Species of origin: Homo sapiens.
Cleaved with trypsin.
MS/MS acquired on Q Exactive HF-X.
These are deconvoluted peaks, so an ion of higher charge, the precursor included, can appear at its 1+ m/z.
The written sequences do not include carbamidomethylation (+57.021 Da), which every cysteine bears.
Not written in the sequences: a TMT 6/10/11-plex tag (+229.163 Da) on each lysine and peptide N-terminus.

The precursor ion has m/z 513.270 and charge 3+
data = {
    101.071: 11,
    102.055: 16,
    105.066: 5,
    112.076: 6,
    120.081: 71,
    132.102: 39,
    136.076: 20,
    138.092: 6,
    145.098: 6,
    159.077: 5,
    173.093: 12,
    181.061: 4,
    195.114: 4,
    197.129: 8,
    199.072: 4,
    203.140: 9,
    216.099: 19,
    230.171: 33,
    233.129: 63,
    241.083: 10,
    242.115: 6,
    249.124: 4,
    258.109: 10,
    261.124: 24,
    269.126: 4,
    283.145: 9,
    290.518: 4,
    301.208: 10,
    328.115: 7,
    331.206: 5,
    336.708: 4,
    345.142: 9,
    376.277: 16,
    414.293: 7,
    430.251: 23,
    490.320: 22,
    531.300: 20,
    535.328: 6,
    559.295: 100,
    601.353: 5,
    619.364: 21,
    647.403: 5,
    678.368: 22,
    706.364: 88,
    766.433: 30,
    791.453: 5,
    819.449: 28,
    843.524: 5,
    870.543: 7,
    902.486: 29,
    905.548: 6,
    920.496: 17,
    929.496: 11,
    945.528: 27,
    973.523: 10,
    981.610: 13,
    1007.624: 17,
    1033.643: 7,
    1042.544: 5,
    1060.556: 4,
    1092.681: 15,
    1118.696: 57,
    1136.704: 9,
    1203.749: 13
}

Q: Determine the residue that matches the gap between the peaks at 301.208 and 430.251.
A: A gap of 129.043 fits glutamate (E), residue mass 129.043.

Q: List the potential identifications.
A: AEEFLTASQEAL (very strong)

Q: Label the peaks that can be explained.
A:
101.071,imm Q
102.055,imm E
120.081,imm F
132.102,y1+
145.098,int TA-CO
159.077,int AS
173.093,int TA
203.140,y2+
216.099,int SQ
230.171,intact tag
258.109,int QE
301.208,b1+
345.142,int SQE
430.251,b2+
531.300,a3+
559.295,b3+
678.368,a4+
706.364,b4+
791.453,a5+
819.449,b5+
902.486,b6-H2O+
920.496,b6+
973.523,b7-H2O+
1060.556,b8-H2O+

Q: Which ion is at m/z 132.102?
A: Identity of m/z 132.102: y1+ - the last residue (L), charge 1+.